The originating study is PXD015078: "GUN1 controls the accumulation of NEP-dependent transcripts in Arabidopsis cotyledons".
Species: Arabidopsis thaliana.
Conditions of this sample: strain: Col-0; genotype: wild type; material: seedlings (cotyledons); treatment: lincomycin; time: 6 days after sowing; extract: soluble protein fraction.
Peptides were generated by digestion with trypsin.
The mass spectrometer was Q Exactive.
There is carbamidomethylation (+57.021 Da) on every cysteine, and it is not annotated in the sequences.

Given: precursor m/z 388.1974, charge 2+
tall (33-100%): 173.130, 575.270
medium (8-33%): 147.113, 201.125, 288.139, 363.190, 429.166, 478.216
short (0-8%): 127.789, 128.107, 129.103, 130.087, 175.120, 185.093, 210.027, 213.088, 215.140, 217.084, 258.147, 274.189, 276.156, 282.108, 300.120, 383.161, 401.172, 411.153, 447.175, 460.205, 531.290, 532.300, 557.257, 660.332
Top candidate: SLPDSEK (secure, 98%)
Modified residues: none | Molecular formula: C32H54N8O14 | Calculated mass: 774.3759 Da | Precursor mass error: +5.5 ppm
Interpreted peaks:
y1-H2O: 129.103
y1-NH3: 130.087
y1: 147.113
a2: 173.130
int PD-CO: 185.093
b2: 201.125
int PD: 213.088
int SE: 217.084
y2-H2O: 258.147
y2: 276.156
int PDS-H2O: 282.108
y5++: 288.139
int PDS: 300.120
y3: 363.190
int PDSE: 429.166
y4-H2O: 460.205
y4: 478.216
y5-H2O: 557.257
y5: 575.270